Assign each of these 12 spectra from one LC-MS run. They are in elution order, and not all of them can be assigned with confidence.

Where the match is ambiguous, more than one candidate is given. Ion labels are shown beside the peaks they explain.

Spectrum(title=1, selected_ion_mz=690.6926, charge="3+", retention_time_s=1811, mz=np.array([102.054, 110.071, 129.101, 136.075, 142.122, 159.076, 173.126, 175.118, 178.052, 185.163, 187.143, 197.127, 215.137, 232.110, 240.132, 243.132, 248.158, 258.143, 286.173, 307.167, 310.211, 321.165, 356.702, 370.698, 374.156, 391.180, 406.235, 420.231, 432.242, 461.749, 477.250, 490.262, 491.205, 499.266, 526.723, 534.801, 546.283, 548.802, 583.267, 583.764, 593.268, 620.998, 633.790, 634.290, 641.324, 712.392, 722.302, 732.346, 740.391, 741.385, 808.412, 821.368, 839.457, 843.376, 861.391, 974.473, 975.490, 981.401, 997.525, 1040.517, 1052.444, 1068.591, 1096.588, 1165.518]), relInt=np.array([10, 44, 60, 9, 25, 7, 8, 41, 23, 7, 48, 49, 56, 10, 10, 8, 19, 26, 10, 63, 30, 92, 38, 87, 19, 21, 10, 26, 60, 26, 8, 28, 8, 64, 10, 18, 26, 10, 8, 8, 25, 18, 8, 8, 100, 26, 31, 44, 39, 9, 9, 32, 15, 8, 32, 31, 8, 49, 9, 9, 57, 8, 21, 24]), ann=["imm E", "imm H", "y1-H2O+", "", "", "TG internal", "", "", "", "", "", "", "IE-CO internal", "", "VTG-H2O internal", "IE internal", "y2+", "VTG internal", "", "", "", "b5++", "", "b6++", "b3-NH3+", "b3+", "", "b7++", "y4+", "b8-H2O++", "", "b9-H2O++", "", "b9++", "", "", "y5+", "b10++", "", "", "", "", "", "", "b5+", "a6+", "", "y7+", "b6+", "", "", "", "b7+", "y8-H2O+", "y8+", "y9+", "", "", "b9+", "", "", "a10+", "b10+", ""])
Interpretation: HN[Ammonia-loss]RIHVVTGVIEGENPSTK
How sure: moderate, 70%

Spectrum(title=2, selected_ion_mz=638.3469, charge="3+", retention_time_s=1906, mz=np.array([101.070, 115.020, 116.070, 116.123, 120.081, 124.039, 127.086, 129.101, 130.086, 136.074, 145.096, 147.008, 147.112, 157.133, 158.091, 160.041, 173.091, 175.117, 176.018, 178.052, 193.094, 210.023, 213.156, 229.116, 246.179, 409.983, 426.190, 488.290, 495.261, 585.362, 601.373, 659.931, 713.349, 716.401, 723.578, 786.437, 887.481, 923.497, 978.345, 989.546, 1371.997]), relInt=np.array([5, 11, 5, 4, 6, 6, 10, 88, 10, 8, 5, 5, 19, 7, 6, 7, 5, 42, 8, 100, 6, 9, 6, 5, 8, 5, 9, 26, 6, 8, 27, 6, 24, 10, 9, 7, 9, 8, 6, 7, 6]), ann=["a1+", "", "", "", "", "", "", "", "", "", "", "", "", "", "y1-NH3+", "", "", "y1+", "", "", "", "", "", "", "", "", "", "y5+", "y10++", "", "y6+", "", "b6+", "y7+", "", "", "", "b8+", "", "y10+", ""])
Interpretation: QLREEGPLTATDLGGAKR at M+1
How sure: strong, 90%
Backbone bonds with an ion: 6 of 17
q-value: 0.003

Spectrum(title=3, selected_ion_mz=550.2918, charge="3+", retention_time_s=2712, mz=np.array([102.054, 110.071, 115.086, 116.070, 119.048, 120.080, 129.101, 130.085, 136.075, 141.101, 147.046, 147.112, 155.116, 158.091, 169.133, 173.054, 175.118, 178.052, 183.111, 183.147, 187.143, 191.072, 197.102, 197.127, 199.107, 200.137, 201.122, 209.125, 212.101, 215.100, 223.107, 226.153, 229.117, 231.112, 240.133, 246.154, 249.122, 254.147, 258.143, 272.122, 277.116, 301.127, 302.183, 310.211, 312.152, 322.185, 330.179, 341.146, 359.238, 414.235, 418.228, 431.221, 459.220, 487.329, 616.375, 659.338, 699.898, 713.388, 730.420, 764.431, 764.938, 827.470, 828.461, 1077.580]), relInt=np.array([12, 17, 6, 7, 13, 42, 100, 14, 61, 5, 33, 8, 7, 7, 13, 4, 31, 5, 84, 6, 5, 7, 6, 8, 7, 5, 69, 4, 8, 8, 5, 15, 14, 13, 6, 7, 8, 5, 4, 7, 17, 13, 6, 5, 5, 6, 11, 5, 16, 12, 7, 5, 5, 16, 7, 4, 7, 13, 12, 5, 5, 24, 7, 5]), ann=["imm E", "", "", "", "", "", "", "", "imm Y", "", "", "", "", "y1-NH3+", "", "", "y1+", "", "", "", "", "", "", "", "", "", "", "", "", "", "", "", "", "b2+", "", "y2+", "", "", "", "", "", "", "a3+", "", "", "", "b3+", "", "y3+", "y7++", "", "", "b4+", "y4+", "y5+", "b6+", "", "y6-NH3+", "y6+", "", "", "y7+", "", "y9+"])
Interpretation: VMVELSYPNEKIAR
How sure: moderate, 75%

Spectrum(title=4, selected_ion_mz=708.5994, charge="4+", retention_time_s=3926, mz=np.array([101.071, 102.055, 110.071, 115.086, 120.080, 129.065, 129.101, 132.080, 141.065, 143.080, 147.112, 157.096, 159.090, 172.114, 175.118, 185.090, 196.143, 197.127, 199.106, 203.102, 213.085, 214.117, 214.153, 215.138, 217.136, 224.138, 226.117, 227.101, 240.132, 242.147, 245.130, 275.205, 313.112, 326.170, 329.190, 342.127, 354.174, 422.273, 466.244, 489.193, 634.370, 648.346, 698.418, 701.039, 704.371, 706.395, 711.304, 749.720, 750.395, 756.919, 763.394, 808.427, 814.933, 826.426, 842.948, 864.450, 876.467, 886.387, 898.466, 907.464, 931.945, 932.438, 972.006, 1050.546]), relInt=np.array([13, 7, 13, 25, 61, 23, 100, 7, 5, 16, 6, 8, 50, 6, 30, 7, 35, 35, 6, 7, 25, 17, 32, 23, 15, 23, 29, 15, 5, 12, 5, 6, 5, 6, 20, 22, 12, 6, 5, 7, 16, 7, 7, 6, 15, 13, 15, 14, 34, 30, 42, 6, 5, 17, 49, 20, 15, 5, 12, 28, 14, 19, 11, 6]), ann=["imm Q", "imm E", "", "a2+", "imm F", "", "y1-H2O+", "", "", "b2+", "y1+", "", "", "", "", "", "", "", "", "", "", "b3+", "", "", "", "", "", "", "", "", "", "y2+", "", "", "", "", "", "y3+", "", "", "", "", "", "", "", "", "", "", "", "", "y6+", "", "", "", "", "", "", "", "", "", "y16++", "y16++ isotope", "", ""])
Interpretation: AAAAQSGGALGLPQQGGQDFELPDEFKK at M+1
How sure: weak, 40%
Next best: AAAAQ[Deamidated]SGGALGLPQQGGQDFELPDEFKK, very weak, 15%; AAAAQSGGALGLPQQGGQ[Deamidated]DFELPDEFKK, very weak, 10%; AAAAQSGGALGLPQ[Deamidated]QGGQDFELPDEFKK, very weak, 10%
A deamidated peptide is hard to tell from a heavier isotope of the unmodified one.

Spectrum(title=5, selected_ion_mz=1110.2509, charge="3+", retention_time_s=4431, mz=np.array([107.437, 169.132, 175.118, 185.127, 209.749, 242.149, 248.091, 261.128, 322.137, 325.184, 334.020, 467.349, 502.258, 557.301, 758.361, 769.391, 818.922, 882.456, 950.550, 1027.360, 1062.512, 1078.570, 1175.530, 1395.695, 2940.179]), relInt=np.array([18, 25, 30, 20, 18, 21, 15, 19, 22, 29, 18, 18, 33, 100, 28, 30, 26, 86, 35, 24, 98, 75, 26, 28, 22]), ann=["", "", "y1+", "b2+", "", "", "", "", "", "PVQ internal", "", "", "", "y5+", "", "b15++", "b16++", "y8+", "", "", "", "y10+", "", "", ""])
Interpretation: ALLDSVAKQDGDPVQVVVVGN[Deamidated]GSPVPEVPEGVR at M+1
How sure: very weak, 35%
Next best: ALLDSVAKQDGDPVQVVVVGNGSPVPEVPEGVR at M+2, very weak, 25%
A deamidated peptide is hard to tell from a heavier isotope of the unmodified one.

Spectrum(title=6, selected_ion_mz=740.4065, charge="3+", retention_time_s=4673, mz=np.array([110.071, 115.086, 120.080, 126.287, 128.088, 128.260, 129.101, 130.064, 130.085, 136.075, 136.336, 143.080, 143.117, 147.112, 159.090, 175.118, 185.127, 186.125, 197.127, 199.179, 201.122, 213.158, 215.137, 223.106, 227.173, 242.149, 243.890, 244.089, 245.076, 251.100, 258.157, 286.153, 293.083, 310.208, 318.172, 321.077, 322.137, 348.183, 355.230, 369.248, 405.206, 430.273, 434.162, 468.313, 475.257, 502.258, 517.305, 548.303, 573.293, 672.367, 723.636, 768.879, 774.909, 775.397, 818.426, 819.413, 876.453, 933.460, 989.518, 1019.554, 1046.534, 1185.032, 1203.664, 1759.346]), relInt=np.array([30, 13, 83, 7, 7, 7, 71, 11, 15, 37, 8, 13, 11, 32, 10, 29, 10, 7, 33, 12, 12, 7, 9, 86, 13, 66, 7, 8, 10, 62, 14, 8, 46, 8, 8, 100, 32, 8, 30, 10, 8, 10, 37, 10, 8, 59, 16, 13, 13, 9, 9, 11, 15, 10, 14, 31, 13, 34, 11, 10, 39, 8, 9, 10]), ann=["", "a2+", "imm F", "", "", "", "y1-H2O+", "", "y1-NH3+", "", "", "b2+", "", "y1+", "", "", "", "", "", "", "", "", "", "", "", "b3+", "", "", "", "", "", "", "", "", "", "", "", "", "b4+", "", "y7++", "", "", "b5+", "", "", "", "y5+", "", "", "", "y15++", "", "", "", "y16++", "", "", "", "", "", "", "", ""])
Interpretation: AAVLLLTSDRGLAGAFNSNSIK at M+1
How sure: strong, 90%
Backbone bonds with an ion: 9 of 21
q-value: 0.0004

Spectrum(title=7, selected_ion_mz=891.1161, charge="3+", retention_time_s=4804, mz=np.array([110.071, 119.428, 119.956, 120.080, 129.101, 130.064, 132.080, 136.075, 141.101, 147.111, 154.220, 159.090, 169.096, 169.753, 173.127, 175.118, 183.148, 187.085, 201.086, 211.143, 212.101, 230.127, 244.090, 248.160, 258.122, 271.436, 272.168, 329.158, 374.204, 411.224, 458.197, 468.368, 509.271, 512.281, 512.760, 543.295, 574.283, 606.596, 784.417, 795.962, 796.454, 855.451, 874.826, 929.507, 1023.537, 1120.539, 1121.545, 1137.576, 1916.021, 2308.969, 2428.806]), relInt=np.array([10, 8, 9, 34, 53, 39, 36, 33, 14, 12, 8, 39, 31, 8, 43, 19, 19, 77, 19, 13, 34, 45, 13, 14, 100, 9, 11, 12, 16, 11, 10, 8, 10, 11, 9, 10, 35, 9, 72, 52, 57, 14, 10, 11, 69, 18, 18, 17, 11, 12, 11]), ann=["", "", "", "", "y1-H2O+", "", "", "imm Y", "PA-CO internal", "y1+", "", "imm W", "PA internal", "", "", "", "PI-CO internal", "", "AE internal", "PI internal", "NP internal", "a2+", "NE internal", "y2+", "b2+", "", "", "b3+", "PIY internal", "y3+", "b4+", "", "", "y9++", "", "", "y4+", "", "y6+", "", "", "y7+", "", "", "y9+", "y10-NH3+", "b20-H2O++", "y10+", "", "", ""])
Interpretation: AWAELNEYISKEVNPAAPIYYTK at M+1
How sure: very strong, 98%
Backbone bonds with an ion: 11 of 22
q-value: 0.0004

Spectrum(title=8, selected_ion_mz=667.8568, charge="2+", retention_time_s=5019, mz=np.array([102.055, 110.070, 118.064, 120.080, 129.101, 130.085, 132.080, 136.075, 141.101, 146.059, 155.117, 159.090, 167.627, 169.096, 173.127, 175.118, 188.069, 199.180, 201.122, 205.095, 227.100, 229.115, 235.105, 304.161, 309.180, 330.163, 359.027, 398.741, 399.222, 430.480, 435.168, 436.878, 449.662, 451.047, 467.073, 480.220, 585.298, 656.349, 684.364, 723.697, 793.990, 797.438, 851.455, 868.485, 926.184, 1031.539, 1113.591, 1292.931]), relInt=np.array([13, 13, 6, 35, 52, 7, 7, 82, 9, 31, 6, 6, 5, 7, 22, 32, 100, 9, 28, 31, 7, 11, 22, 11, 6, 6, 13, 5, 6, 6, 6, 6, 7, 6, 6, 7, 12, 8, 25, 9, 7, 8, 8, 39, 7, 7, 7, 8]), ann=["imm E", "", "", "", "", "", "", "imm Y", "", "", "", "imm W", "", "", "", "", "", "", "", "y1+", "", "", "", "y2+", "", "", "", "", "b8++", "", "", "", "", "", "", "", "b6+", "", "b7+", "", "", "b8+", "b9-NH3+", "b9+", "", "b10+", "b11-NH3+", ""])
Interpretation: [Carbamidomethyl]-KGVGGEVLAYVW
How sure: very weak, 35%
Next best: KGVGGE[Carbamidomethyl]VLAYVW, very weak, 30%; K[Carbamidomethyl]GVGGEVLAYVW, very weak, 10%
The peaks do not settle the modification site.

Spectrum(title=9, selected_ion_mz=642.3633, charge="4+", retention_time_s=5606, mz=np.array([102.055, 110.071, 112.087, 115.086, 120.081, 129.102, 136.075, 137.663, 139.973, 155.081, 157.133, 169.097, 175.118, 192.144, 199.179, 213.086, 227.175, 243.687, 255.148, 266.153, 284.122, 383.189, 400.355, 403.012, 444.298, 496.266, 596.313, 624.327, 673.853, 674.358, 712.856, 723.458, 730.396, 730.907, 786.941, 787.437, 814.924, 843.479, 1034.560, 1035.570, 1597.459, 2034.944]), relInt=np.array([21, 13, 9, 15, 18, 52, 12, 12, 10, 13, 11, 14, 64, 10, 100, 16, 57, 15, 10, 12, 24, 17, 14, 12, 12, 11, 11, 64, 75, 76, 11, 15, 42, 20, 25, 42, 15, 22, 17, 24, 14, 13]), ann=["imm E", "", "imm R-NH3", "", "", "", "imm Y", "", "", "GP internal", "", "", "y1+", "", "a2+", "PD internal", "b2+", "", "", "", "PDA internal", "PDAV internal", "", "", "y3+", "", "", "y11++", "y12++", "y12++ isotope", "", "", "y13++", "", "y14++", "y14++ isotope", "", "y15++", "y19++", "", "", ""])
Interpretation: ILAAEPDAVLLIVGGGPYEKDLRR at M+1
How sure: strong, 90%
Backbone bonds with an ion: 9 of 23
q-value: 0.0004

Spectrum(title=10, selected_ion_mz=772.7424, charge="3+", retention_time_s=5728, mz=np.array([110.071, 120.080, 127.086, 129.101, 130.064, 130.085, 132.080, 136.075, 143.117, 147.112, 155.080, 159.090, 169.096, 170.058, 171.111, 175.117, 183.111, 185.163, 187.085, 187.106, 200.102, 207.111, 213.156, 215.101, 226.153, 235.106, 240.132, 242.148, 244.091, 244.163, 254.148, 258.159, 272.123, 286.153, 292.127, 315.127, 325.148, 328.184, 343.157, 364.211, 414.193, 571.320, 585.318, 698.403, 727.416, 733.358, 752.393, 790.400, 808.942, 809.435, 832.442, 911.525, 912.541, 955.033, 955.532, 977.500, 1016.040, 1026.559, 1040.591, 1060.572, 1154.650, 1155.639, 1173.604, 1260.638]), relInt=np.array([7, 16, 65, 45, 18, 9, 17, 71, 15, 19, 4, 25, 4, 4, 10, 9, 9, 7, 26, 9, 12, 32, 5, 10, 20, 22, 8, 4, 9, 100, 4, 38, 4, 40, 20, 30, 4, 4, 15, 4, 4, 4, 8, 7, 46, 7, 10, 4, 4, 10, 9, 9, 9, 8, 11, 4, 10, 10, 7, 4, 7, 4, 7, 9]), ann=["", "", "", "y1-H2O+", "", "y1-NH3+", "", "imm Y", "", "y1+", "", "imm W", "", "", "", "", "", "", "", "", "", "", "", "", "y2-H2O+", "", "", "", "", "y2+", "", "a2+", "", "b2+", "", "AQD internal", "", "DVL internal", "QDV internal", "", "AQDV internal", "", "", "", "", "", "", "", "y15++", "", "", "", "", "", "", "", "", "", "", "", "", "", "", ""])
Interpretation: VWAQDVLSGGPTYLKEVLDPK at M+1
How sure: weak, 60%

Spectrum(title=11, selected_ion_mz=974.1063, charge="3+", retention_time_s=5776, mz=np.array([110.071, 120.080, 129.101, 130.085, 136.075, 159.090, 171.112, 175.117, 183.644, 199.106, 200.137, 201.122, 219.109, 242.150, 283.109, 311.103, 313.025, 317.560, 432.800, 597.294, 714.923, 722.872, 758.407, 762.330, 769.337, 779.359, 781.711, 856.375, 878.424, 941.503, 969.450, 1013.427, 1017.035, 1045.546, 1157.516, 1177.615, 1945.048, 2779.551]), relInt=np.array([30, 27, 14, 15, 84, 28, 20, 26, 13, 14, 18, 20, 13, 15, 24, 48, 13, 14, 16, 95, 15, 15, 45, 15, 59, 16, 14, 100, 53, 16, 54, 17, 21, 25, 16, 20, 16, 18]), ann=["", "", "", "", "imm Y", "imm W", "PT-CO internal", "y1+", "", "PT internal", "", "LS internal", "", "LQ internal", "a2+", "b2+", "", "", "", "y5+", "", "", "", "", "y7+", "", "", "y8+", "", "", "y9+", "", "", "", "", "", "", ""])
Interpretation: M[Oxidation]YSSYITDGPTYLQQWLSGDGTTYR at M+1
How sure: strong, 85%
Backbone bonds with an ion: 6 of 24
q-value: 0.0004

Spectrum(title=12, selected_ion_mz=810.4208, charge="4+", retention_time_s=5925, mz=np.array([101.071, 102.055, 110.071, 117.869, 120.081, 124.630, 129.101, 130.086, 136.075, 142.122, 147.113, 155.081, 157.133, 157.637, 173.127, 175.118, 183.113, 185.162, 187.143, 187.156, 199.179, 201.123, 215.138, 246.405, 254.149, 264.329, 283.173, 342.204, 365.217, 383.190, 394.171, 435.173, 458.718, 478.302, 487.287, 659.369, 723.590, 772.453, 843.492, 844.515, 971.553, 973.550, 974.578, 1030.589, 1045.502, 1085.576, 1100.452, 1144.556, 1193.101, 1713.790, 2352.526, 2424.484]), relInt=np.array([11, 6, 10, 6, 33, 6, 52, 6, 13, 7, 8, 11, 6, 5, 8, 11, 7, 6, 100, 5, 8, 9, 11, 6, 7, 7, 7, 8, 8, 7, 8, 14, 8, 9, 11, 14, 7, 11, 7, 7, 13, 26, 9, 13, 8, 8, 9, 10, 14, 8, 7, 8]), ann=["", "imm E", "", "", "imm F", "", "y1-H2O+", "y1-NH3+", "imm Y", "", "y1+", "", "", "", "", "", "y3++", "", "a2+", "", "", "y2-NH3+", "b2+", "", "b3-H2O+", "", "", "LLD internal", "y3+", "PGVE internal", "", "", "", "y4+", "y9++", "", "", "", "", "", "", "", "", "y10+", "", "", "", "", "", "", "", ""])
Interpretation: TIGGMYATVKEVNDDTVLLDAGPGVELLFAK at M+2
How sure: weak, 55%

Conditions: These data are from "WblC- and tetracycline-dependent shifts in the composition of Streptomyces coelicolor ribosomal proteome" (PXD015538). Organism(s): Streptomyces coelicolor A3(2). Sample conditions: strain: A3(2); material: 70S ribosome fraction; genotype: wild type; treatment: untreated. Digested with trypsin. MS instrument: Q Exactive | fragmentation: HCD.